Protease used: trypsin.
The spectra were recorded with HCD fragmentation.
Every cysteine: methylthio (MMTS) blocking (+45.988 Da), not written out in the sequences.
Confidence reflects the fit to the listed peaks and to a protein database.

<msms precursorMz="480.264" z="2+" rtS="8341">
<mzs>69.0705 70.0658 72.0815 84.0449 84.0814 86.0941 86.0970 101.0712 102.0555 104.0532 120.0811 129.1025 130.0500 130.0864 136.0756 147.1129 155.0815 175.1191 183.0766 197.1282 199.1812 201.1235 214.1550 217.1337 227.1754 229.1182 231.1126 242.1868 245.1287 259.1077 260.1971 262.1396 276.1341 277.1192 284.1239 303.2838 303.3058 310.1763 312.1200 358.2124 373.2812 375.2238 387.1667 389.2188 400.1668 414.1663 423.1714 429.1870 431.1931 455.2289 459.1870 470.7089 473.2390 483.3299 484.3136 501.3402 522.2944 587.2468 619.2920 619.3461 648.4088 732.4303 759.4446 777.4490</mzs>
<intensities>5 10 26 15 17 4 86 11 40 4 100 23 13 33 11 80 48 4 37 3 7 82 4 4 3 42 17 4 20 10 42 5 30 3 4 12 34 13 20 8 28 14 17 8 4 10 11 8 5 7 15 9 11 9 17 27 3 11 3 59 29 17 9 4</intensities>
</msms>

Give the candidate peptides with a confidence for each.
(-17.03)-QAEFQILK
Reliability: 99%

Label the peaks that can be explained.
mz,ion
120.08,F immonium
86.10,L/I immonium
147.11,y1
155.08,a2
260.20,y2
102.06,E immonium
183.08,b2
130.09,y1-NH3
276.13,int FQ
648.41,y5
373.28,y3
501.34,y4
129.10,y1-H2O
312.12,b3
84.08,K-NH3 immonium
484.31,y4-NH3
459.19,b4
84.04,a1
587.25,b5
101.07,Q immonium
259.11,int EF-H2O
483.33,y4-H2O
759.44,y6-H2O
389.22,int FQI
199.18,int IL-CO
431.19,a4
284.12,a3
777.45,y6
242.19,y2-H2O
227.18,int IL
277.12,int EF

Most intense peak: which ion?
What appears at m/z 120.0811 is F immonium, namely the immonium ion of phenylalanine.

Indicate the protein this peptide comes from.
MORC family CW-type zinc finger protein 4 (Morc4, Q8BMD7), residues 827 to 834.